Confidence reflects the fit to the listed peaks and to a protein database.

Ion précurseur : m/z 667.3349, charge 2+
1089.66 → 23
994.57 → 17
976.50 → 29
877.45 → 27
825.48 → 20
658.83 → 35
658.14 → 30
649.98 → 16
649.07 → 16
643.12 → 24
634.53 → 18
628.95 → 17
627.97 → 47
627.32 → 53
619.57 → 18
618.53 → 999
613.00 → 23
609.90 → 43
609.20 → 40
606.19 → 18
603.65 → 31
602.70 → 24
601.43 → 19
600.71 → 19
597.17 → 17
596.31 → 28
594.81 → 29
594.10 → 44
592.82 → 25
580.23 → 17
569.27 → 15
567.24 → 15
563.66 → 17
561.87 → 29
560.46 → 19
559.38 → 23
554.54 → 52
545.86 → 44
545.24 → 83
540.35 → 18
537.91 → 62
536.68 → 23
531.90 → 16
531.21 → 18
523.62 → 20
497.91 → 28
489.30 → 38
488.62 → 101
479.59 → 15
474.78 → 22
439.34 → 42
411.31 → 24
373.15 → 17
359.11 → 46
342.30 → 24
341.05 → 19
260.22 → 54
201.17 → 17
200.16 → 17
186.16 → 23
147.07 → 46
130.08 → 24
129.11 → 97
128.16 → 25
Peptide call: KRGPVES(ph)DPLR (favoured); alternatively RTTYANSS(ph)LIK (outside chance)
The evidence is split between these peptides.
Observed mass: 1332.655 Da
Ion assignments (best match):
1089.66 → 23 = n/a
994.57 → 17 = n/a
976.50 → 29 = n/a
877.45 → 27 = y7-H2O
825.48 → 20 = n/a
658.83 → 35 = n/a
658.14 → 30 = n/a
649.98 → 16 = n/a
649.07 → 16 = n/a
643.12 → 24 = n/a
634.53 → 18 = n/a
628.95 → 17 = n/a
627.97 → 47 = n/a
627.32 → 53 = n/a
619.57 → 18 = n/a
618.53 → 999 = precursor-H3PO4++
613.00 → 23 = n/a
609.90 → 43 = n/a
609.20 → 40 = n/a
606.19 → 18 = n/a
603.65 → 31 = n/a
602.70 → 24 = n/a
601.43 → 19 = n/a
600.71 → 19 = n/a
597.17 → 17 = n/a
596.31 → 28 = n/a
594.81 → 29 = n/a
594.10 → 44 = n/a
592.82 → 25 = n/a
580.23 → 17 = n/a
569.27 → 15 = y5-H3PO4
567.24 → 15 = n/a
563.66 → 17 = n/a
561.87 → 29 = n/a
560.46 → 19 = n/a
559.38 → 23 = n/a
554.54 → 52 = y10-H3PO4++
545.86 → 44 = n/a
545.24 → 83 = n/a
540.35 → 18 = n/a
537.91 → 62 = n/a
536.68 → 23 = n/a
531.90 → 16 = n/a
531.21 → 18 = n/a
523.62 → 20 = n/a
497.91 → 28 = n/a
489.30 → 38 = n/a
488.62 → 101 = n/a
479.59 → 15 = n/a
474.78 → 22 = b9-H3PO4++
439.34 → 42 = b4
411.31 → 24 = a4
373.15 → 17 = n/a
359.11 → 46 = n/a
342.30 → 24 = b3
341.05 → 19 = n/a
260.22 → 54 = n/a
201.17 → 17 = n/a
200.16 → 17 = n/a
186.16 → 23 = n/a
147.07 → 46 = n/a
130.08 → 24 = n/a
129.11 → 97 = n/a
128.16 → 25 = n/a

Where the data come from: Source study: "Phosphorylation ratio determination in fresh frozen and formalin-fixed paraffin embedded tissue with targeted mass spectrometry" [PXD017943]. Sampled organism(s): Homo sapiens. Sample details: material: fresh frozen brain tissue; clinical group: normal brain. The data come from Orbitrap Fusion Lumos. Fragment m/z values are accurate only to about 0.5.